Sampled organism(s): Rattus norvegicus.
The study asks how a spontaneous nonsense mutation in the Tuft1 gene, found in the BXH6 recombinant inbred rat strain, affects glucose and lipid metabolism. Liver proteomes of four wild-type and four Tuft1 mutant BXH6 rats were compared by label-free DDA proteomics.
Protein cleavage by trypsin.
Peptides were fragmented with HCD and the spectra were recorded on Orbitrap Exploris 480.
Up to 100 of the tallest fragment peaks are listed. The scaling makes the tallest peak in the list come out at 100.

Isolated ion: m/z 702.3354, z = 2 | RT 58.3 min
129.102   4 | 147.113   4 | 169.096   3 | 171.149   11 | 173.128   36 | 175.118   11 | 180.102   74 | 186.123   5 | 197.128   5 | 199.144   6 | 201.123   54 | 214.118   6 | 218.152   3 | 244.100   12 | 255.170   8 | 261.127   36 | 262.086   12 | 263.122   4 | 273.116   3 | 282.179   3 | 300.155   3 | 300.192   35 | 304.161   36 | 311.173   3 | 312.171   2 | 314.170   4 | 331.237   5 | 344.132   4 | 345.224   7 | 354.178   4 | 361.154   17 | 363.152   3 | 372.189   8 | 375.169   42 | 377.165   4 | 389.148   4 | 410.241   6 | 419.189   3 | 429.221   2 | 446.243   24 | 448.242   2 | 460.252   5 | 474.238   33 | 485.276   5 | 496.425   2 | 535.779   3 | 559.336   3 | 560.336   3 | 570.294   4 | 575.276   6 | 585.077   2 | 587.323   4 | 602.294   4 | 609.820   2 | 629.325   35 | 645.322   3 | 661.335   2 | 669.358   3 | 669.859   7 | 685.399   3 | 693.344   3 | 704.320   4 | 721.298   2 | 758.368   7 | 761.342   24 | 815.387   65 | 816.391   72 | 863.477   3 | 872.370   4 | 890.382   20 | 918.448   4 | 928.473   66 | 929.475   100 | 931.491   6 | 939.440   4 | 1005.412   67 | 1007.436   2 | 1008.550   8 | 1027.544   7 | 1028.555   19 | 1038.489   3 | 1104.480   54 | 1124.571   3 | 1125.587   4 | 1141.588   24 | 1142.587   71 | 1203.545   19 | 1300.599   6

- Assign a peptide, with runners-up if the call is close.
  SLVVDEGEDDLGR
Conf.: 99%
Could also be: none

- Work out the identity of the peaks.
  [(1005.412, "y9"), (201.123, "b2"), (1104.480, "y10"), (173.128, "a2"), (300.192, "b3"), (761.342, "y7"), (890.382, "y8"), (1203.545, "y11"), (175.118, "y1"), (345.224, "y3"), (575.276, "y5"), (460.252, "y4"), (314.170, "internal VVD"), (704.320, "y6"), (872.370, "y8-H2O"), (282.179, "b3-H2O")]
Probable co-eluting peptide: IM[Oxidation]NVIGEPIDER [z=2] - b2 261.127, y2 304.161, b3 375.169, y3 419.189, b4 474.238, b5 587.323, y5 629.325, y6 758.368, y7 815.387, y8 928.473, y9 1027.544, y10 1141.588